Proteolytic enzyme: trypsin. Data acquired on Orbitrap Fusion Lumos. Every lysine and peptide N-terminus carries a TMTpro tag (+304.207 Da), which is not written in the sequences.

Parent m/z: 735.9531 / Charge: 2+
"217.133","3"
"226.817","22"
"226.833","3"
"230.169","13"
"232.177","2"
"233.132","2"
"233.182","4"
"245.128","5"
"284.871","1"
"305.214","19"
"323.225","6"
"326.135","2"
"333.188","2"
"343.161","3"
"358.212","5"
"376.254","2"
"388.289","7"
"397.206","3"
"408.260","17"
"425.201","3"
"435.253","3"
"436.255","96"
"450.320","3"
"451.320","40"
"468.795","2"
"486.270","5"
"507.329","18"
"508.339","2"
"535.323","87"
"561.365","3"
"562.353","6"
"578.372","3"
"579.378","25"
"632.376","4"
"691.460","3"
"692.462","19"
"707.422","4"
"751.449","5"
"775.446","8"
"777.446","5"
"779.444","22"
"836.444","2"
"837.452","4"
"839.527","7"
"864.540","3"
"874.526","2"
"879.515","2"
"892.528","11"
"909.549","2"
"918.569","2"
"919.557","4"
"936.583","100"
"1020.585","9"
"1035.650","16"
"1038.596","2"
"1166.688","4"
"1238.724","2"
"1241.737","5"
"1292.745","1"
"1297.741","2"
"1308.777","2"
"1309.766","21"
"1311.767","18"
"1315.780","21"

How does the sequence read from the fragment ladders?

Precursor m/z 735.9531, charge 2+, neutral mass 1469.892 Da.

Here is the y series, read from the C-terminus and starting from water plus a proton (19.018):
y1 451.320: +432.302 = K(+304.21)
y2 579.378: +128.058 = Q
y3 692.462: +113.084 = L/I
y4 839.527: +147.065 = F
y5 936.583: +97.056 = P
y6 1035.650: +99.067 = V
End of the y ladder to MH+: 435.25 = M with the terminal +304.21

Starting from a proton (1.007), the b series reads from the N-terminus:
b1 436.255: +435.248 = M with the terminal +304.21
b2 535.323: +99.068 = V
b3 632.376: +97.053 = P
b4 779.444: +147.068 = F
b5 892.528: +113.084 = L/I
b6 1020.585: +128.057 = Q
The last b ion falls 432.30 short of MH+ minus water, which corresponds to K(+304.21)

The matching peptide is MVPFLQK; 1469.893 Da is its calculated mass. These steps cannot tell L from I.

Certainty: 0.99
Peak annotations: y1 at 451.320 | y2 at 579.378 | y3 at 692.462 | y4 at 839.527 | y5 at 936.583 | y5²⁺ at 468.795 | y6 at 1035.650 | b1 at 436.255 | b2 at 535.323 | b3 at 632.376 | b4 at 779.444 | b5 at 892.528 | b6 at 1020.585 | y2-H2O at 561.365 | y2-NH3 at 562.353 | y5-NH3 at 919.557 | a1 at 408.260 | a2 at 507.329 | a4 at 751.449 | internal-PF-CO at 217.133 | internal-PF at 245.128 | internal-PFL at 358.212 | internal-PFLQ at 486.270 | tag ion at 305.214